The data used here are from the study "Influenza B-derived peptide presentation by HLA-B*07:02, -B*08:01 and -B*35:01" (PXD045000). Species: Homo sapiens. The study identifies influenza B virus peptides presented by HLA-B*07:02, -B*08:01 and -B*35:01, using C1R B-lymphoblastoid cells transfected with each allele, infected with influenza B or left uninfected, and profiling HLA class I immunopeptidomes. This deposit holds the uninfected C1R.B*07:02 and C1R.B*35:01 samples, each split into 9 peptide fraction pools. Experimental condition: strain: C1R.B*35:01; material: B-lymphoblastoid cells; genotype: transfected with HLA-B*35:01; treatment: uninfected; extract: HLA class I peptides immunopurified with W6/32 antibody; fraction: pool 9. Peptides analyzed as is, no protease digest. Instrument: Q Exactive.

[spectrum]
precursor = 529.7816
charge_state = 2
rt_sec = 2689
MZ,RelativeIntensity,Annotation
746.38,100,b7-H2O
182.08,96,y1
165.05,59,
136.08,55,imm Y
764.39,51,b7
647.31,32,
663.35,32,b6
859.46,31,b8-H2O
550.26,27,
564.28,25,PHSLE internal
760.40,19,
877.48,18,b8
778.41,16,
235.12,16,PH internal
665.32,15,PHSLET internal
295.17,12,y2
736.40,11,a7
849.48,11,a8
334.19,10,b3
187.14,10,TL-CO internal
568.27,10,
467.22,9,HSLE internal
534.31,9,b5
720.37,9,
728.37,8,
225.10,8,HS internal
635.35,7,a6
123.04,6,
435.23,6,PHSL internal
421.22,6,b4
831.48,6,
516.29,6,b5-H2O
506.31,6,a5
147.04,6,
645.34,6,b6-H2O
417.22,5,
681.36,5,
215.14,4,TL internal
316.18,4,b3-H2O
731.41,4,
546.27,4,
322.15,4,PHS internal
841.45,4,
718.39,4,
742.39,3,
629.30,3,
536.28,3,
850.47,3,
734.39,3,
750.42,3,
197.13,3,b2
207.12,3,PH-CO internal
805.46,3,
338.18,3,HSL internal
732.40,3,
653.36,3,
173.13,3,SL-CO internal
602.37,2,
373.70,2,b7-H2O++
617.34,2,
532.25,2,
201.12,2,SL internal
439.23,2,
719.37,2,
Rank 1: VPHSLETLY
Confidence: 99%
Next best: none
Modifications: none; Elemental formula: C49H75N11O15; Intensity explained: 69%; Organism: Homo sapiens; Observed mass: 1057.549 Da